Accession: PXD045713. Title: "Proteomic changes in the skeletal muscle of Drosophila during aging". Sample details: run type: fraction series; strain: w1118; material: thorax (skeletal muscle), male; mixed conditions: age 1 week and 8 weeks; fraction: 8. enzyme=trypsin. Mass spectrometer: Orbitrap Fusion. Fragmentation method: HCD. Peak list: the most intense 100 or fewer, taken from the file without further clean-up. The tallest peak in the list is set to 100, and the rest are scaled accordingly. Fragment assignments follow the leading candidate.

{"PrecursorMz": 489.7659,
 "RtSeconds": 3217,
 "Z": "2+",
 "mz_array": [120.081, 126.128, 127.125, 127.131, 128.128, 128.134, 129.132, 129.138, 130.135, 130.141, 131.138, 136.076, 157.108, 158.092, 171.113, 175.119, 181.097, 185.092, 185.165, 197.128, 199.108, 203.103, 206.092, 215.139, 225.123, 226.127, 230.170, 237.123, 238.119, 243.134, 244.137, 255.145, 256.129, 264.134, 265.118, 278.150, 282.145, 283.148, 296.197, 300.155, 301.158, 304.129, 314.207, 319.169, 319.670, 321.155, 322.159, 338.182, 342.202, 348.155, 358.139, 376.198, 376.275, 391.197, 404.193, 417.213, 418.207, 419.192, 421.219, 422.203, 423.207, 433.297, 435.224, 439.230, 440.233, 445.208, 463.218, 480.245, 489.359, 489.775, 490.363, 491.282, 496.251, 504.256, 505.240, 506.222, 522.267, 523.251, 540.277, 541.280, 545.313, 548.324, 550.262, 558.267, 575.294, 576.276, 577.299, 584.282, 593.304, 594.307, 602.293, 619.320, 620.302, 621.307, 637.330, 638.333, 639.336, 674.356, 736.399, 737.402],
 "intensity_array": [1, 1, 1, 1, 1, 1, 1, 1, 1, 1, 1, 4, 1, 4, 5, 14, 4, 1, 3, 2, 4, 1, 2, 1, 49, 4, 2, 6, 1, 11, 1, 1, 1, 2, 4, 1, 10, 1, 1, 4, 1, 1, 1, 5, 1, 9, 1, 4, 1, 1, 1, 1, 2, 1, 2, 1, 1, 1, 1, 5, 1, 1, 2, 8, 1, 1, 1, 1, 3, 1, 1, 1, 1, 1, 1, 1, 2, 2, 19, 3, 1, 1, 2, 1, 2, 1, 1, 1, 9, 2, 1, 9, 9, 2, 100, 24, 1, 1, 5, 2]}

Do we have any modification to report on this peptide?
Yes: acetylation on the N-terminus.

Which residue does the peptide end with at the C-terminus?
R, arginine.

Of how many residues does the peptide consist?
It has 8 residues.

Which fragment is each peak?
637.330 y5
225.123 b2-H2O
638.333 y5 M+1
540.277 y4
175.119 y1
243.134 b2
282.145 int. PTT-H2O
619.320 y5-H2O
321.155 y2-NH3
620.302 y5-NH3
439.230 y3
237.123 int. TY-CO
736.399 y6
319.169 y5^2
422.203 y3-NH3
171.113 int. PT-CO
181.097 int. PT-H2O
265.118 int. TY
300.155 int. PTT
338.182 y2
226.127 b2-H2O M+1
199.108 int. PT
136.076 Y immonium
158.092 y1-NH3
541.280 y4 M+1
523.251 y4-NH3
621.307 y5-NH3 M+1
522.267 y4-H2O
197.128 int. VP
737.402 y6 M+1
463.218 int. PTTY
314.207 a3
185.092 int. TT-H2O
127.131 reporter
128.128 reporter
319.670 y5^2 M+1
440.233 y3 M+1
129.138 reporter
130.141 reporter
128.134 reporter
129.132 reporter
131.138 reporter
130.135 reporter
127.125 reporter
283.148 int. PTT-H2O M+1
322.159 y2-NH3 M+1
126.128 reporter
301.158 int. PTT M+1
342.202 b3
244.137 b2 M+1
421.219 y3-H2O
203.103 int. TT
215.139 a2
157.108 y1-H2O
423.207 y3-NH3 M+1
639.336 y5 M+2

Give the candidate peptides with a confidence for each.
(ac)-SLVPTTYR, probability 0.99

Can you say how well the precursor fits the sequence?
Calculated m/z 489.7664 implies an error of -1.0 ppm.

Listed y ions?
y1, y2, y3, y4, y5 and y6.